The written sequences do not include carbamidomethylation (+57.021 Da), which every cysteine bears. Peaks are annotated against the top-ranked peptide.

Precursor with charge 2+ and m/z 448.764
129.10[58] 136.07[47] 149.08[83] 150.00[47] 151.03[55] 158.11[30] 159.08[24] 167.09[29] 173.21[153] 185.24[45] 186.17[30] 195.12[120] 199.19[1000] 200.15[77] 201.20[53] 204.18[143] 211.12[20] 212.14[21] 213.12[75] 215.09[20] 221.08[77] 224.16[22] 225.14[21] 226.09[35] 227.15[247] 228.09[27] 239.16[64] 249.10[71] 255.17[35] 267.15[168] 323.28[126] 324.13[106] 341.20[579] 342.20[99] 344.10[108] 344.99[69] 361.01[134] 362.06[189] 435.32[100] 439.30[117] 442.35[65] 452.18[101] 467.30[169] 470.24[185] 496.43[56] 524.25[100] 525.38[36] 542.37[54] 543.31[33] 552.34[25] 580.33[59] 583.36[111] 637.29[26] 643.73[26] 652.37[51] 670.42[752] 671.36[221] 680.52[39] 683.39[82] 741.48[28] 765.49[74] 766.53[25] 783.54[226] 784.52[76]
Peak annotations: 199.19 a2; 670.42 y6; 341.20 y3; 227.15 b2; 783.54 y7; 671.36 y6 isotope; 470.24 y4; 204.18 y2; 323.28 y3-18; 583.36 y5; 784.52 y7 isotope; 765.49 y7-18; 129.10 y1-18; 652.37 y6-18
Possible peptides:
  LLSIEHGK (confidence 0.99)
PTMs: none
Elemental formula: C40H69N11O12
Calculated mass: 895.5127 Da
Backbone bonds with an ion: 6 of 7
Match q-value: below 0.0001
Species: Mycolicibacterium smegmatis
Precursor neutral mass: 895.513 Da
Order not shown by the fragments: G7-K8

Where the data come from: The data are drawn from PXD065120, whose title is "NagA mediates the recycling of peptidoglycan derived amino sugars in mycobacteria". This sample is of Mycolicibacterium smegmatis origin. Experimental condition: material: whole cells; medium: Middlebrook 7H9; time: mid-exponential phase (OD600 0.8); genotype: wild type. The sample was digested using trypsin. Acquisition instrument: Orbitrap Fusion. Fragments were measured at unit resolution, so match them within 0.5 m/z.